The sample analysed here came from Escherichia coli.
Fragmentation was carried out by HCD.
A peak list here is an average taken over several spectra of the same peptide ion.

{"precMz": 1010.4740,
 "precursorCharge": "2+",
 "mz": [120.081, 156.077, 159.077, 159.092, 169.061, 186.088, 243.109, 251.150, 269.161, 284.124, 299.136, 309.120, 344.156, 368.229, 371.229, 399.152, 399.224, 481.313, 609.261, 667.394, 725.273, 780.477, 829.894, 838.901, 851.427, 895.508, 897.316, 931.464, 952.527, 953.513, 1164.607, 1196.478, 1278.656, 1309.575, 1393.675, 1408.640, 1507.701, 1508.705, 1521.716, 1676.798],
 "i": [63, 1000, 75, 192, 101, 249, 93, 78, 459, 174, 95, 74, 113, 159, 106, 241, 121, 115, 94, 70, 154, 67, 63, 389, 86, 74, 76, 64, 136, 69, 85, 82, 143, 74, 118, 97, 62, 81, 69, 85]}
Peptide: GQGTPGEN(+0.98)GGPN(+0.98)GDLWLVIH
Confidence: secure
Modifications: deamidation on N8 and deamidation on N12 | Molecular formula: C88H130N24O31 | Calculated mass: 2018.9334 Da | Intensity explained: 79% | Protein match: Curved DNA-binding protein (cbpA, P36659) | Order not shown by the fragments: G1-Q2, P5-E7, P11-N12
Assigned peaks:
y1: 156.08
y2: 269.16
y3: 368.23
y4: 481.31
y5: 667.39
y6: 780.48
y7: 895.51
y8: 952.53
y10: 1164.61
y12: 1278.66
y13: 1393.68
y16: 1676.80
y16^2: 838.90
b2: 186.09
b3: 243.11
b4: 344.16
y2-18: 251.15
y16-18^2: 829.89
b2-17: 169.06
b7-18: 609.26
b8-17: 725.27
int GT: 159.08
int PGE: 284.12
int PGEN(+0.98): 399.15
imm W: 159.09